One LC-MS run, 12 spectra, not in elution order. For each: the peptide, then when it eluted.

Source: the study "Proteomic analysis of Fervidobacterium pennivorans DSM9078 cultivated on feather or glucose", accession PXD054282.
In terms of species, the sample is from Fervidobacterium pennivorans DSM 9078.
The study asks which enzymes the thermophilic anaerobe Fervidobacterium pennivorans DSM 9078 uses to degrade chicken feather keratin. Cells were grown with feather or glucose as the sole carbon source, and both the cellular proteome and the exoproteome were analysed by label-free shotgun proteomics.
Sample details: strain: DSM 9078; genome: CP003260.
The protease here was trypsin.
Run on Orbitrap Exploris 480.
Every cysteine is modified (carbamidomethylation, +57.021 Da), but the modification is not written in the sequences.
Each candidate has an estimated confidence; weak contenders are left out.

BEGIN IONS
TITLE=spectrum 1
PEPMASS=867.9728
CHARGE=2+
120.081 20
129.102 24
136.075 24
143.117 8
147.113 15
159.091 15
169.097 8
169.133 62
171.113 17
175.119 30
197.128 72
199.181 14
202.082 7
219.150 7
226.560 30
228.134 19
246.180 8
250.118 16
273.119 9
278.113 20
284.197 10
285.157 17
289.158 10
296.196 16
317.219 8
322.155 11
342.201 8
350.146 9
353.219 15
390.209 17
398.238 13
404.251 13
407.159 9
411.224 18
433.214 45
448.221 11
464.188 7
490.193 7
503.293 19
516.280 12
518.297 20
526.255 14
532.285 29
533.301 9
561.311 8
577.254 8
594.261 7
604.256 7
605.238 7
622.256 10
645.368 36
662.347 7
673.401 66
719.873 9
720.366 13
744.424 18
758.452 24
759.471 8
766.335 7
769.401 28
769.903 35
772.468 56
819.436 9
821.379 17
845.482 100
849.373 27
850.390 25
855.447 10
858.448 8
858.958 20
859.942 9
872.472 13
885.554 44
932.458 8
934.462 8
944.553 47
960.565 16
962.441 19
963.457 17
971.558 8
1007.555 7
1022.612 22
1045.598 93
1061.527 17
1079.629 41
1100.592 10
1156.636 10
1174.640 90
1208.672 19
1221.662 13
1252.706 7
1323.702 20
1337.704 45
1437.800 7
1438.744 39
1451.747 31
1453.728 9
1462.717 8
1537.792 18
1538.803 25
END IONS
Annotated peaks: 136.075 (immonium Y), 143.117 (a2), 171.113 (b2), 175.119 (y1), 284.197 (b3), 285.157 (internal-GIN), 398.238 (b4), 433.214 (y4), 448.221 (internal-GINY), 532.285 (y5), 645.368 (y6), 758.452 (y7), 845.482 (y8), 944.553 (y9), 1045.598 (y10), 1156.636 (y11-H2O), 1174.640 (y11), 1337.704 (y12), 1451.747 (y13)
Proposed peptide: LGINYETVSLLVGNSR
Conf.: 99%
Lower-ranked matches: none
Another precursor seems to contribute: LIDFYKQVVDPAIEVQGDNVVIK/3 at m/z 868.14, with 147.113 (y1), 342.201 (b3), 744.424 (y7), 971.558 (y9), 1007.555 (b8), 1100.592 (y10)
Recorded at 91.0 min

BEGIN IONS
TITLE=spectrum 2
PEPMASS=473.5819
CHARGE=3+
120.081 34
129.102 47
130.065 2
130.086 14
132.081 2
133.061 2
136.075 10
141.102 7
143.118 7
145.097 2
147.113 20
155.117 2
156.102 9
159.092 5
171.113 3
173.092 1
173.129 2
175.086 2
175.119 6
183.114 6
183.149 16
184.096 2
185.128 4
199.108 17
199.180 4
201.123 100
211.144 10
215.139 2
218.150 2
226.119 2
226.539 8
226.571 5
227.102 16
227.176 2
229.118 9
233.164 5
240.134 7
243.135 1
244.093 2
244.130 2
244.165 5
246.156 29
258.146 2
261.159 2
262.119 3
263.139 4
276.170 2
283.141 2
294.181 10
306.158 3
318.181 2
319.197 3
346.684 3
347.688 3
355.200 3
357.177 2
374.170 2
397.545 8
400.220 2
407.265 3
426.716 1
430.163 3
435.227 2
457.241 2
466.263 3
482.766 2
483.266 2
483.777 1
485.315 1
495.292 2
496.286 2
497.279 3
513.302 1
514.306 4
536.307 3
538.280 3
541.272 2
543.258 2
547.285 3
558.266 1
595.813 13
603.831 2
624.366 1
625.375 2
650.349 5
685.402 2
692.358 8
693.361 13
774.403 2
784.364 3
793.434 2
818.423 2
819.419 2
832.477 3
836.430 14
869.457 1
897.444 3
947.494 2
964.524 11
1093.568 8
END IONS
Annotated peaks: 120.081 (immonium F), 129.102 (y1-H2O), 130.086 (y1-NH3), 147.113 (y1), 159.092 (immonium W), 183.149 (internal-IP-CO), 199.108 (internal-PE-CO), 201.123 (a2), 211.144 (internal-IP), 215.139 (internal-EL-CO), 227.102 (internal-PE), 229.118 (b2), 233.164 (internal-LF-CO), 240.134 (internal-EK-H2O), 243.135 (internal-EL), 244.093 (internal-NE), 258.146 (internal-EK), 261.159 (internal-LF), 276.170 (y2-H2O), 294.181 (y2), 355.200 (internal-PEK), 357.177 (internal-NEL), 397.545 (y9 3+), 407.265 (y3), 482.766 (y7 2+), 483.266 (y7 2+ M+1), 536.307 (y4), 538.280 (y8-H2O 2+), 543.258 (internal-WNEL), 547.285 (y8 2+), 558.266 (internal-EKWN), 595.813 (y9 2+), 650.349 (y5), 784.364 (internal-PEKWNE), 818.423 (y6-H2O), 836.430 (y6), 947.494 (y7-NH3), 964.524 (y7), 1093.568 (y8)
Proposed peptide: DIPEKWNELFK
Conf.: 99%
Lower-ranked matches: none
Recorded at 75.9 min

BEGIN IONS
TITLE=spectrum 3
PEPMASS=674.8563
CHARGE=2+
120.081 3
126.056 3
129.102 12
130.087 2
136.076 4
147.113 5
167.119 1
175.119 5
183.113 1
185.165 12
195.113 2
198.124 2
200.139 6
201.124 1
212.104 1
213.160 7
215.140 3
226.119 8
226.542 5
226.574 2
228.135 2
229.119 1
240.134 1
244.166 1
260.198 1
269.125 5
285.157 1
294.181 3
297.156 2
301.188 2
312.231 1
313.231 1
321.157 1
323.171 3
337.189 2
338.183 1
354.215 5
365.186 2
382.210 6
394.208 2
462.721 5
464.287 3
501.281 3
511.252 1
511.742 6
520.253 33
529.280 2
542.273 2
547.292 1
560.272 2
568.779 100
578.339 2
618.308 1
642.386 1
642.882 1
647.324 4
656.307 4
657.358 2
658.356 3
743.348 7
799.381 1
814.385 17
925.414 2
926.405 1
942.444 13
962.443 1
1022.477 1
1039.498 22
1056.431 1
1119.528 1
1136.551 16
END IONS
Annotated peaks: 120.081 (immonium F), 136.076 (immonium Y), 167.119 (internal-PP-CO), 175.119 (y1), 185.165 (a2), 195.113 (internal-PP), 198.124 (internal-PQ-CO), 213.160 (b2), 226.119 (internal-PQ), 297.156 (internal-PQA), 321.157 (y2-NH3), 323.171 (internal-PPQ), 338.183 (y2), 394.208 (internal-PPQA), 462.721 (y8-H2O 2+), 511.252 (y9-H2O 2+), 511.742 (y9-NH3 2+), 520.253 (y9 2+), 542.273 (y4), 568.779 (y10 2+), 743.348 (y6), 814.385 (y7), 925.414 (y8-NH3), 942.444 (y8), 1022.477 (y9-NH3), 1039.498 (y9), 1119.528 (y10-NH3), 1136.551 (y10)
Proposed peptide: VIPPQASNGFYR
Conf.: 99%
Lower-ranked matches: none
Recorded at 46.7 min

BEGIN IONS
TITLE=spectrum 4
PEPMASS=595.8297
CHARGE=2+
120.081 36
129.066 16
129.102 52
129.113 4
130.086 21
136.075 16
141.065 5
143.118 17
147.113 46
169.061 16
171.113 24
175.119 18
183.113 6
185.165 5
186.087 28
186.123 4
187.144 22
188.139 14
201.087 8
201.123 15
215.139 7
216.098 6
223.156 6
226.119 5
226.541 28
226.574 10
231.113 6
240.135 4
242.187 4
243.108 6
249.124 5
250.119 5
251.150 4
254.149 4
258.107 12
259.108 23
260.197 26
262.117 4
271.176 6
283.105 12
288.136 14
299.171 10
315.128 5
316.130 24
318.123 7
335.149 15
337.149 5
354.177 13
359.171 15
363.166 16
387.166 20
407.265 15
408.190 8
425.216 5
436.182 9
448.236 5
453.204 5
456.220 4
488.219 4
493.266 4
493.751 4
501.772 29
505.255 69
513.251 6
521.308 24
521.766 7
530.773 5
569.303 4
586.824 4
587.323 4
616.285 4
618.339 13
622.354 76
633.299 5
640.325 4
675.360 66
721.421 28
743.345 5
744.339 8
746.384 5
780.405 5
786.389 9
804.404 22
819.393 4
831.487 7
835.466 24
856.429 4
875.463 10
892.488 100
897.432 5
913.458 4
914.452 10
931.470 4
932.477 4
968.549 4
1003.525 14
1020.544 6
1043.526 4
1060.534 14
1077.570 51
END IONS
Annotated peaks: 120.081 (immonium F), 129.102 (y1-H2O), 130.086 (y1-NH3), 143.118 (a2), 147.113 (y1), 171.113 (b2), 183.113 (internal-VT-H2O), 186.087 (internal-GQ), 201.123 (internal-VT), 216.098 (internal-TN), 242.187 (y2-H2O), 243.108 (internal-GQG), 260.197 (y2), 262.117 (internal-NF), 271.176 (a3), 299.171 (b3), 363.166 (internal-TNF), 407.265 (y3), 453.204 (b5-NH3), 501.772 (y9-H2O 2+), 521.308 (y4), 530.773 (y10-NH3 2+), 569.303 (b6), 586.824 (prec-H2O 2+), 587.323 (prec-NH3 2+), 622.354 (y5), 721.421 (y6), 835.466 (y7), 875.463 (y8-NH3), 892.488 (y8), 913.458 (b9-H2O), 931.470 (b9), 932.477 (b9 M+1), 1003.525 (y9-NH3), 1020.544 (y9), 1060.534 (y10-NH3), 1077.570 (y10)
Proposed peptide: LGQGNVTNFLK
Conf.: 99%
Lower-ranked matches: none
Recorded at 58.2 min

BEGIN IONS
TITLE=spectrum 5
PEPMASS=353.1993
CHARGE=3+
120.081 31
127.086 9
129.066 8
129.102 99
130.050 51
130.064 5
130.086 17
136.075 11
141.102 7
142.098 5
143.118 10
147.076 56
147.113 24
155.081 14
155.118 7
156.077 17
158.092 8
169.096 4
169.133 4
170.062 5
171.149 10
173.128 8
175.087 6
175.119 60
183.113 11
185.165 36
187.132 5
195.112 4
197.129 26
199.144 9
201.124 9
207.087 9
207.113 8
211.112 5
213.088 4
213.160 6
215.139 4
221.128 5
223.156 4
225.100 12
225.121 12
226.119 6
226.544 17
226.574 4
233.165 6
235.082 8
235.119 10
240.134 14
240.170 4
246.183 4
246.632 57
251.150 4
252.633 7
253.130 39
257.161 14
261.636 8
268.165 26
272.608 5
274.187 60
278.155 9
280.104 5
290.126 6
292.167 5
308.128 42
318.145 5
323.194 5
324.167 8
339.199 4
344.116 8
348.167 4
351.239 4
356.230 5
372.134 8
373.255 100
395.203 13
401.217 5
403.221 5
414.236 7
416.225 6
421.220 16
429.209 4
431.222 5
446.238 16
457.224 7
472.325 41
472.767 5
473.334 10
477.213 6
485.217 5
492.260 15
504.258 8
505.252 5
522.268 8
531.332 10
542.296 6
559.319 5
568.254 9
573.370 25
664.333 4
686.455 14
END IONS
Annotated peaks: 158.092 (y1-NH3), 175.119 (y1), 187.132 (y3 2+), 257.161 (y2-NH3), 274.187 (y2), 356.230 (y3-NH3), 372.134 (b3), 373.255 (y3), 421.220 (b4-CH4SO), 457.224 (a4), 472.325 (y4), 485.217 (b4), 522.268 (b5-CH4SO), 568.254 (b5-H2O), 573.370 (y5), 686.455 (y6)
Proposed peptide: M(ox)SHITVVVR
Conf.: 99%
Lower-ranked matches: none
Recorded at 24.1 min

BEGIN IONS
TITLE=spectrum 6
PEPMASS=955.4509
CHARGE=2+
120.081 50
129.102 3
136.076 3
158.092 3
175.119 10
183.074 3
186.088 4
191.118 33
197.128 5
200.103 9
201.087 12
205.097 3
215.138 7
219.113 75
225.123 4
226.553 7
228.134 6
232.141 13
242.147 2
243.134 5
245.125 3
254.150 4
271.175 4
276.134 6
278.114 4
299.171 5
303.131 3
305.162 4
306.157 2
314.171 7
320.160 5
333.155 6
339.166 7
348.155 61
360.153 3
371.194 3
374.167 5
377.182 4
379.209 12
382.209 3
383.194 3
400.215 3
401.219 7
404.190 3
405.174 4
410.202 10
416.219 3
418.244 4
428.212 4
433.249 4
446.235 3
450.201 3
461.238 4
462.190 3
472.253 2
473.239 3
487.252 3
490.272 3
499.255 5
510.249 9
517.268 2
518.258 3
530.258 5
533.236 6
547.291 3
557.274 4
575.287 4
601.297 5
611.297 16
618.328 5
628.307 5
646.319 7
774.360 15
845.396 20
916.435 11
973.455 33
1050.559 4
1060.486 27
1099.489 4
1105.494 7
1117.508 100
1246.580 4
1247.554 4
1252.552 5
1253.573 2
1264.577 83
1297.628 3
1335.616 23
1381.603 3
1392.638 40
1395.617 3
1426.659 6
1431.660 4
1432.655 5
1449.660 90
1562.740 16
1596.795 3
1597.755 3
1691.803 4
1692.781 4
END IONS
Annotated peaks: 120.081 (immonium F), 136.076 (immonium Y), 158.092 (y1-NH3), 175.119 (y1), 186.088 (internal-GGA), 191.118 (a2), 200.103 (internal-GAA), 201.087 (internal-AE), 205.097 (internal-FG), 215.138 (internal-EL-CO), 219.113 (b2), 225.123 (internal-EL-H2O), 228.134 (internal-LGG), 232.141 (y2), 243.134 (internal-EL), 276.134 (internal-GAF), 299.171 (internal-LGGA), 314.171 (internal-AEL), 320.160 (a3), 333.155 (internal-GGAF), 348.155 (b3), 371.194 (internal-AELG), 379.209 (y3), 461.238 (b4), 510.249 (y4), 518.258 (b5), 547.291 (a6), 557.274 (b6-H2O), 575.287 (b6), 611.297 (y5), 618.328 (a7), 628.307 (b7-H2O), 646.319 (b7), 774.360 (y6), 845.396 (y7), 916.435 (y8), 973.455 (y9), 1060.486 (y10), 1099.489 (y11-H2O), 1117.508 (y11), 1247.554 (y12-NH3), 1264.577 (y12), 1335.616 (y13), 1392.638 (y14), 1449.660 (y15), 1562.740 (y16)
Proposed peptide: FAELGGAFGSGAAYTMFGR
Conf.: 99%
Lower-ranked matches: none
Recorded at 92.1 min

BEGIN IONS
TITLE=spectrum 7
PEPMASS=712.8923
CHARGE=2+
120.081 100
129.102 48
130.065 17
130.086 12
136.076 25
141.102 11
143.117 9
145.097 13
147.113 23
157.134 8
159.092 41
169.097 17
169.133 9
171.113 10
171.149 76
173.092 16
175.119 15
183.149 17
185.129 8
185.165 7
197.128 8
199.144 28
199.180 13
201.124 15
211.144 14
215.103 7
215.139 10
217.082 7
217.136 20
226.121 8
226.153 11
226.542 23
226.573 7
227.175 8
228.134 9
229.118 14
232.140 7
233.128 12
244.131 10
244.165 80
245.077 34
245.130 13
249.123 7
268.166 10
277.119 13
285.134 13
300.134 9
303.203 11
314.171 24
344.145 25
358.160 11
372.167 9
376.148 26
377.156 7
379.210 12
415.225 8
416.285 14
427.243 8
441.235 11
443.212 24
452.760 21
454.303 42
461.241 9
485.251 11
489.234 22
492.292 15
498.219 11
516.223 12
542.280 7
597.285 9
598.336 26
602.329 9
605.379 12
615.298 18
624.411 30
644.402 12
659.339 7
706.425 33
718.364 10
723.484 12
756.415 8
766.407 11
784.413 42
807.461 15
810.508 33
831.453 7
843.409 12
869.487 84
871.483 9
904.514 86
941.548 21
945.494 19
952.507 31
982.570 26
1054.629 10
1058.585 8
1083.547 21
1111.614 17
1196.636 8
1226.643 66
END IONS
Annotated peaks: 120.081 (immonium F), 136.076 (immonium Y), 171.149 (a2), 175.119 (y1), 199.144 (b2), 232.140 (y2), 314.171 (b3), 344.145 (internal-VDE), 358.160 (internal-DEI), 379.210 (y3), 443.212 (b4), 492.292 (y4), 605.379 (y5), 706.425 (y6), 869.487 (y7), 982.570 (y8), 1111.614 (y9), 1226.643 (y10)
Proposed peptide: VVDEIYTILFGR
Conf.: 99%
Lower-ranked matches: none
Recorded at 99.1 min

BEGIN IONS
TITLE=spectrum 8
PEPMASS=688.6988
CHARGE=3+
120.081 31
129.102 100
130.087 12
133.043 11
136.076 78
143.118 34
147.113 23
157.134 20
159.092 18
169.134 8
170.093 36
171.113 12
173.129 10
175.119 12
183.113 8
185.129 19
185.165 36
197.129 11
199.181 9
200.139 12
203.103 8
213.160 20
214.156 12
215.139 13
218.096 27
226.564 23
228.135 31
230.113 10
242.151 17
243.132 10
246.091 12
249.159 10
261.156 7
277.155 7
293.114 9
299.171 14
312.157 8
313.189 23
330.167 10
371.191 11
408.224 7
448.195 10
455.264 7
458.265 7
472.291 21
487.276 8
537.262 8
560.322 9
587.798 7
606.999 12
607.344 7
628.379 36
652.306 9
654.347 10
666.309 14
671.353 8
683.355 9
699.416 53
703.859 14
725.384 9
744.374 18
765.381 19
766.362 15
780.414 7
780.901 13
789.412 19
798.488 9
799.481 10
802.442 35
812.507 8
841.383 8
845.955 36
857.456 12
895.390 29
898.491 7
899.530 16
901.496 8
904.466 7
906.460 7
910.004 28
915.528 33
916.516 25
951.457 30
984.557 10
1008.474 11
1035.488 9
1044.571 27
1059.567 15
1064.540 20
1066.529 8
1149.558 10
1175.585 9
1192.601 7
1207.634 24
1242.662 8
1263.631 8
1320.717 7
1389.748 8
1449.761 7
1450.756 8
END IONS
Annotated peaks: 129.102 (y1-H2O), 130.087 (y1-NH3), 136.076 (immonium Y), 147.113 (y1), 218.096 (a2), 246.091 (b2), 371.191 (internal-LQE), 458.265 (y7 2+), 487.276 (b4), 671.353 (y5-H2O), 725.384 (y11 2+), 744.374 (b6), 780.414 (y12-H2O 2+), 780.901 (y12-NH3 2+), 789.412 (y12 2+), 802.442 (y6), 845.955 (y13 2+), 857.456 (b7), 901.496 (y14-NH3 2+), 910.004 (y14 2+), 915.528 (y7), 1044.571 (y8), 1149.558 (b9), 1207.634 (y9), 1320.717 (y10), 1449.761 (y11), 1450.756 (y11 M+1)
Proposed peptide: NMKLQELYELIERQEK
Conf.: 99%
Lower-ranked matches: none
Another precursor seems to contribute: SHENLANELCSIAGVPSIR/3 at m/z 689.68, with 175.119 (y1), 472.291 (y4), 628.379 (y6), 652.306 (b6), 699.416 (y7), 895.390 (b8), 899.530 (y9), 1008.474 (b9), 1059.567 (y10)
Recorded at 77.9 min

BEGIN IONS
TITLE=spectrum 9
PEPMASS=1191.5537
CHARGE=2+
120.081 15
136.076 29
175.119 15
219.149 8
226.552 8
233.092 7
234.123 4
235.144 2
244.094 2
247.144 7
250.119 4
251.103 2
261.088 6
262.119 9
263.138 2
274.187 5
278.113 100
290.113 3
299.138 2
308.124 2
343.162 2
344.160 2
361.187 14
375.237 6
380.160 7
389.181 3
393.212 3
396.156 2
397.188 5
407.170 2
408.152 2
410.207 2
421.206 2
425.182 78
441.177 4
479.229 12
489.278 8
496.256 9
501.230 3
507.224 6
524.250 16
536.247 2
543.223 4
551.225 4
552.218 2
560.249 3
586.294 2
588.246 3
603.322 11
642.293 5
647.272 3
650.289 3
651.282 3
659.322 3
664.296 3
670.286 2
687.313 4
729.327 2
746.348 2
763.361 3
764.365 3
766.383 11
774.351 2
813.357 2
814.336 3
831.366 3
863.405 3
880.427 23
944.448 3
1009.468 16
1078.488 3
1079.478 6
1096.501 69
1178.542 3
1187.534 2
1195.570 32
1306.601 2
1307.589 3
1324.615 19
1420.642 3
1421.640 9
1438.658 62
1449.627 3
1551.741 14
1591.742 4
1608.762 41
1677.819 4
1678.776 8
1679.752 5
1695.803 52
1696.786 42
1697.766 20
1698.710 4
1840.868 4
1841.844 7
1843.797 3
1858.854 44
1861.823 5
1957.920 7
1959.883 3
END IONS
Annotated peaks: 120.081 (immonium F), 136.076 (immonium Y), 175.119 (y1), 219.149 (internal-FV-CO), 233.092 (internal-YS-H2O), 234.123 (internal-NF-CO), 235.144 (internal-VY-CO), 244.094 (internal-NE), 247.144 (internal-FV), 250.119 (a2), 251.103 (internal-YS), 261.088 (b2-NH3), 262.119 (internal-NF), 263.138 (internal-VY), 274.187 (y2), 278.113 (b2), 290.113 (internal-YSG-H2O), 308.124 (internal-YSG), 343.162 (internal-NEV), 361.187 (internal-NFV), 375.237 (y3), 397.188 (a3), 407.170 (b3-H2O), 408.152 (b3-NH3), 410.207 (internal-FVY), 421.206 (internal-YSGI), 425.182 (b3), 489.278 (y4), 496.256 (a4), 507.224 (b4-NH3), 524.250 (b4), 586.294 (y5-NH3), 603.322 (y5), 659.322 (a5), 670.286 (b5-NH3), 687.313 (b5), 746.348 (a6), 766.383 (y6), 774.351 (b6), 813.357 (b7-H2O), 814.336 (b7-NH3), 831.366 (b7), 863.405 (y7-NH3), 880.427 (y7), 944.448 (b8), 1009.468 (y8), 1078.488 (y9-H2O), 1079.478 (y9-NH3), 1096.501 (y9), 1178.542 (y10-NH3), 1187.534 (b10), 1195.570 (y10), 1306.601 (y11-H2O), 1307.589 (y11-NH3), 1324.615 (y11), 1420.642 (y12-H2O), 1421.640 (y12-NH3), 1438.658 (y12), 1551.741 (y13), 1591.742 (y14-NH3), 1608.762 (y14), 1678.776 (y15-NH3), 1695.803 (y15), 1841.844 (y16-NH3), 1858.854 (y16), 1957.920 (y17)
Proposed peptide: YNFVYSGINEVSENYNNTVR
Conf.: 99%
Lower-ranked matches: none
Recorded at 80.5 min

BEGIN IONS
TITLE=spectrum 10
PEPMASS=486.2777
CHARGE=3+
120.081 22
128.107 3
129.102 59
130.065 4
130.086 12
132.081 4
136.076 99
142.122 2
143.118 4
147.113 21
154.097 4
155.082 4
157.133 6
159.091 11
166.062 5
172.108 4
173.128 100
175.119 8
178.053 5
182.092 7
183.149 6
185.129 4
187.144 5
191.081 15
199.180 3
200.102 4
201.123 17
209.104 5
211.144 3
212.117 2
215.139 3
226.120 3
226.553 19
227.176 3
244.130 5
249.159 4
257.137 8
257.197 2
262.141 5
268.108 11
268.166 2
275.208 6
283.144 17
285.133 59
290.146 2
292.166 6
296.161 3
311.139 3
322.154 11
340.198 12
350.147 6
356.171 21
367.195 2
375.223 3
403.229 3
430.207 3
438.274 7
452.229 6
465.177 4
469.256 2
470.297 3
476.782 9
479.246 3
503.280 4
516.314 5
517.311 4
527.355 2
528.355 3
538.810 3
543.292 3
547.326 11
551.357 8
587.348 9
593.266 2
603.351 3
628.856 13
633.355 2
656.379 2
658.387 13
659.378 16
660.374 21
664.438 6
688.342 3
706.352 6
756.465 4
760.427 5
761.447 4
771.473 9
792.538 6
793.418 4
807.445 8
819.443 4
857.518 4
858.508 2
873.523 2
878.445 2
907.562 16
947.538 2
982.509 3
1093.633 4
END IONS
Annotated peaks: 129.102 (y1-H2O), 130.086 (y1-NH3), 136.076 (immonium Y), 147.113 (y1), 159.091 (immonium W), 173.128 (a2), 201.123 (b2), 257.197 (y2-H2O), 275.208 (y2), 430.207 (internal-WDK), 438.274 (y3), 465.177 (internal-YWD), 470.297 (internal-DKII), 538.810 (y8-NH3 2+), 543.292 (internal-WDKI), 547.326 (y8 2+), 551.357 (y4), 628.856 (y9 2+), 664.438 (y5), 792.538 (y6), 907.562 (y7), 1093.633 (y8)
Proposed peptide: SLYWDKIIYKK
Conf.: 99%
Lower-ranked matches: none
Another precursor seems to contribute: QAIAALIDR/2 at m/z 485.79, with 175.119 (y1), 200.102 (b2), 290.146 (y2), 403.229 (y3), 516.314 (y4), 587.348 (y5), 658.387 (y6), 771.473 (y7)
Recorded at 53.9 min

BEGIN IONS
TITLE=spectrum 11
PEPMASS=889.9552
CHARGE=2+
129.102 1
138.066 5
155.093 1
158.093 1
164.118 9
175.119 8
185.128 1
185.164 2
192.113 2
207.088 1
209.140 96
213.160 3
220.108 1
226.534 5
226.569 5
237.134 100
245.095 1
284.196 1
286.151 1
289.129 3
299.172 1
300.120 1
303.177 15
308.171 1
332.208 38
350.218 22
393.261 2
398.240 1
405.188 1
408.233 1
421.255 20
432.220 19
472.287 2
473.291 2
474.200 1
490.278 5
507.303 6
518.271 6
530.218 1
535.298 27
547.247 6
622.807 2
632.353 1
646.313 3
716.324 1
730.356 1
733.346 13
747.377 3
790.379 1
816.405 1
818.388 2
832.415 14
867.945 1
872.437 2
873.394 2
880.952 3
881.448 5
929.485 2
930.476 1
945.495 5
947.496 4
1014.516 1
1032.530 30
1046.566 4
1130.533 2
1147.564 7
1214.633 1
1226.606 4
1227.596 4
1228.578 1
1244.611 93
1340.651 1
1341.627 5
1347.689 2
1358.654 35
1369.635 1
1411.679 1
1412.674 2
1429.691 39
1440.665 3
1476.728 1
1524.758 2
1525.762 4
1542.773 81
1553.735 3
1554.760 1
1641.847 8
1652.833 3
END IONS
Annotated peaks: 158.093 (y1-NH3), 175.119 (y1), 185.128 (internal-LA), 185.164 (internal-VL-CO), 209.140 (a2), 213.160 (internal-VL), 237.134 (b2), 284.196 (internal-VLA), 286.151 (y2-NH3), 299.172 (internal-LAN), 300.120 (internal-PDS), 303.177 (y2), 332.208 (b3-H2O), 350.218 (b3), 393.261 (a4), 398.240 (internal-VLAN), 421.255 (b4), 432.220 (y3), 507.303 (a5), 518.271 (b5-NH3), 530.218 (y4-NH3), 535.298 (b5), 547.247 (y4), 622.807 (y11 2+), 632.353 (b6), 646.313 (y5), 716.324 (y6-NH3), 730.356 (b7-NH3), 733.346 (y6), 747.377 (b7), 816.405 (b8-H2O), 832.415 (y7), 880.952 (prec-H2O 2+), 881.448 (prec-NH3 2+), 929.485 (b9-H2O), 930.476 (b9-NH3), 945.495 (y8), 947.496 (b9), 1014.516 (y9-H2O), 1032.530 (y9), 1046.566 (b10), 1130.533 (y10-NH3), 1147.564 (y10), 1226.606 (y11-H2O), 1244.611 (y11), 1340.651 (y12-H2O), 1341.627 (y12-NH3), 1347.689 (b13), 1358.654 (y12), 1411.679 (y13-H2O), 1412.674 (y13-NH3), 1429.691 (y13), 1476.728 (b14), 1524.758 (y14-H2O), 1525.762 (y14-H2O M+1), 1542.773 (y14), 1641.847 (y15)
Proposed peptide: HVLANPDSIVSVDEQR
Conf.: 99%
Lower-ranked matches: none
Recorded at 48.7 min

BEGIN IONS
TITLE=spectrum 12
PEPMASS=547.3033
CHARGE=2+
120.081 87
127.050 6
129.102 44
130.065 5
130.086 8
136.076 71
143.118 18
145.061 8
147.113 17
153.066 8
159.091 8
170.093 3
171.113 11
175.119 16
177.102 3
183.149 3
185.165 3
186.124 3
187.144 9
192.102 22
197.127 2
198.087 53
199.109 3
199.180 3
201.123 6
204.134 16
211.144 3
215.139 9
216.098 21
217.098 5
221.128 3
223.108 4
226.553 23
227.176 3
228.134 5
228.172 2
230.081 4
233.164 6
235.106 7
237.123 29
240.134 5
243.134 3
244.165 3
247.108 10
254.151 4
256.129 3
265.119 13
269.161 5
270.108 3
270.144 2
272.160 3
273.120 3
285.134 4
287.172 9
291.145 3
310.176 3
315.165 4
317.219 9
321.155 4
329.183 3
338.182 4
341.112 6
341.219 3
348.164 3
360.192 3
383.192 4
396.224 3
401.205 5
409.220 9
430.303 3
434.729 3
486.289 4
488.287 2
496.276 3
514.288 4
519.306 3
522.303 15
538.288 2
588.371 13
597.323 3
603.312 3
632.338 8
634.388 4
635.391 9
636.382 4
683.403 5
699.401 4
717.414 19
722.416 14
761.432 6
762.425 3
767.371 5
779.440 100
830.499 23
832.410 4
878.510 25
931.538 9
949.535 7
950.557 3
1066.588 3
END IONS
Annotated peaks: 127.050 (b2-H2O), 136.076 (immonium Y), 145.061 (b2), 175.119 (y1), 198.087 (b3-H2O), 216.098 (b3), 217.098 (b3 M+1), 228.134 (internal-AVG), 287.172 (a4), 315.165 (b4), 321.155 (y2-NH3), 338.182 (y2), 409.220 (y3), 522.303 (y4), 635.391 (y5), 722.416 (y6), 761.432 (y7-H2O), 779.440 (y7), 878.510 (y8), 931.538 (y9-H2O), 949.535 (y9)
Proposed peptide: GSAVGSLLAYR
Conf.: 99%
Lower-ranked matches: none
Recorded at 61.3 min